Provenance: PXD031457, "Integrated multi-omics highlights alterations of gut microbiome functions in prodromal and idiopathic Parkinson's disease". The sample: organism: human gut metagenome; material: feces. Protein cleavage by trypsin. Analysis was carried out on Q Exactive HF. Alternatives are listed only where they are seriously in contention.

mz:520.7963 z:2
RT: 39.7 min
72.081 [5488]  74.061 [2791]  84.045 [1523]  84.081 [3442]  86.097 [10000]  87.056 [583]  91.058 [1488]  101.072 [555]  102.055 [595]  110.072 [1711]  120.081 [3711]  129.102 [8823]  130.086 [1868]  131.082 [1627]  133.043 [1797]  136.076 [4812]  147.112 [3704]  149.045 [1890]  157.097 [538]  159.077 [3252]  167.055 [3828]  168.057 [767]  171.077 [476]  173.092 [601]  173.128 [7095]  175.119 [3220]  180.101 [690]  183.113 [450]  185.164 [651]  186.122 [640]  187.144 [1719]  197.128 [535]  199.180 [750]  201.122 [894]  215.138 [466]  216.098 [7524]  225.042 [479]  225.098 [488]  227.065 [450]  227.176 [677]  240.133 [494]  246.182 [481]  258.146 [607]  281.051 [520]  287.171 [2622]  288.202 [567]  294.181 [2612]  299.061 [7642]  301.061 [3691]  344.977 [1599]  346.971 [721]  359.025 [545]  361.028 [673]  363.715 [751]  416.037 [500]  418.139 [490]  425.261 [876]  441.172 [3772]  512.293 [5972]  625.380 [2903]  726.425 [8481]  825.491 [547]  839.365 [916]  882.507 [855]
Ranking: {"TGGVTISHLR": "confident"}
Monoisotopic mass: 1039.5774 Da
Error: +0.6 ppm
Neutral mass: 1039.578 Da
Peaks accounted for: {"Imm-V": 72.081, "a1": 74.061, "Imm-L/I": 86.097, "Imm-H": 110.072, "a2": 131.082, "b2": 159.077, "y1": 175.119, "b3": 216.098, "internal GVT-H2O": 240.133, "internal GVT": 258.146, "y2": 288.202, "y6(2+)": 363.715, "y3": 425.261, "y4": 512.293, "y5": 625.380, "y6": 726.425, "y7": 825.491, "y8": 882.507}